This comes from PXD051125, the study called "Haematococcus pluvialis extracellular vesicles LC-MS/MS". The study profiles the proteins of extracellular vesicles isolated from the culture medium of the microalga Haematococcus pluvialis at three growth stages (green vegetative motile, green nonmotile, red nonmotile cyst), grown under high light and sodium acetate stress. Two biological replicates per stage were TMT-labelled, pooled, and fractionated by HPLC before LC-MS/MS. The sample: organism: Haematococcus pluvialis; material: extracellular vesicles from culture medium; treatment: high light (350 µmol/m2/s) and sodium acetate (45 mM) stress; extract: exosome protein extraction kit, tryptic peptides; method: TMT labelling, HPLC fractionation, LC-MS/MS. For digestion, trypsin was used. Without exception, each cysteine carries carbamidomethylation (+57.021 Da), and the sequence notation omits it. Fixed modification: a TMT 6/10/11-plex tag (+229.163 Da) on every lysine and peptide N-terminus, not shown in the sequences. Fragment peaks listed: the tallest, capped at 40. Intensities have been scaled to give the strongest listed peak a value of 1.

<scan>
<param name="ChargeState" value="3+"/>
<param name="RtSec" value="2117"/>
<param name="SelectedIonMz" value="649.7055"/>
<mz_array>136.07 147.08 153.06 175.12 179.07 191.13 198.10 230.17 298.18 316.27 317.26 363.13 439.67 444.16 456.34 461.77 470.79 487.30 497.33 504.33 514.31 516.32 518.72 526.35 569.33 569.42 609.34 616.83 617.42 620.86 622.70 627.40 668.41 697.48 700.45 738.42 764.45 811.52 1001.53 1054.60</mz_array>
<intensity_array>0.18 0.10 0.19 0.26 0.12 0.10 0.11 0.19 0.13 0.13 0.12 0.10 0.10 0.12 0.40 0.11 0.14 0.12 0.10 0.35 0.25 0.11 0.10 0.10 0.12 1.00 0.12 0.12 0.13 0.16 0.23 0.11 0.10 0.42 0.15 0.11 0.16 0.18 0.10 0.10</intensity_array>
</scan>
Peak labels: 147.08 = y1 +Q, 504.33 = y2 +K, 617.42 = y3 +I, 764.45 = y4 +M[Oxidation], 456.34 = b2 +LL, 569.42 = b3 +I, 697.48 = b4 +Q, 811.52 = b5 +N, 1054.60 = b7 +QD, 487.30 = y2-NH3, 700.45 = y4-CH4SO, 230.17 = cleaved tag
Sequence: LLIQNQDEM[Oxidation]IKQ, 0.99
Error: +1.8 ppm
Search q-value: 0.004
Protein: ADP/ATP translocase (HaLaN_28131, A0A6A0AB07)
Stretches of unproven order: L1-L2, Q6-D7